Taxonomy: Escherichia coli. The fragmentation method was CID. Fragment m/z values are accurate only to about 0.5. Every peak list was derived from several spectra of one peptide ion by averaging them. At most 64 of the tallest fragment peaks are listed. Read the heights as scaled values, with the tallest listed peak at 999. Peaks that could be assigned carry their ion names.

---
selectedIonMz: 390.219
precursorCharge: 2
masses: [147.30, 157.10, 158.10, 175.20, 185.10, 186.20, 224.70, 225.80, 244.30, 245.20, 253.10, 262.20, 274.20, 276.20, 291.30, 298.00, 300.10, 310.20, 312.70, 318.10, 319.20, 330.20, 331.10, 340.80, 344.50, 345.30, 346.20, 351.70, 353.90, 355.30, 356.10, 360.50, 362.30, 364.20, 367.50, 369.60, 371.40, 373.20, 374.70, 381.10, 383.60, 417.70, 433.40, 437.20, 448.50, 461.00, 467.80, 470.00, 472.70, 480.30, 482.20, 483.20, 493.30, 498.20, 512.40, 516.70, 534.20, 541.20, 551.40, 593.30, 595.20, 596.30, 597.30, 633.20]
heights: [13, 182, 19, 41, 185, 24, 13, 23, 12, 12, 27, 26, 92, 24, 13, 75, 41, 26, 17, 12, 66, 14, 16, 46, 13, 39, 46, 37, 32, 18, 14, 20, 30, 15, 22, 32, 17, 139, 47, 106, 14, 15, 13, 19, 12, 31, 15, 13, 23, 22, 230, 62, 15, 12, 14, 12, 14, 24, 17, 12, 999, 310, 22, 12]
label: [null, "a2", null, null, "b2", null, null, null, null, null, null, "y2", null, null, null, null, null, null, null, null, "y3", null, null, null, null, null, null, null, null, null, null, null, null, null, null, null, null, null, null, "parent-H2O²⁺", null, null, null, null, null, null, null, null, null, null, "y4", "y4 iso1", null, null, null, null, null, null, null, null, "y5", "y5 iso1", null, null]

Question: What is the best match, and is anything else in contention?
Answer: AILYGDK
P(correct): 95%

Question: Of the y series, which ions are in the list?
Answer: y2, y3, y4 and y5.

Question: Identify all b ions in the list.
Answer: b2.

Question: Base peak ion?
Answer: The signal at m/z 595.20 is annotated y5: the last 5 residues (LYGDK), charge 1+.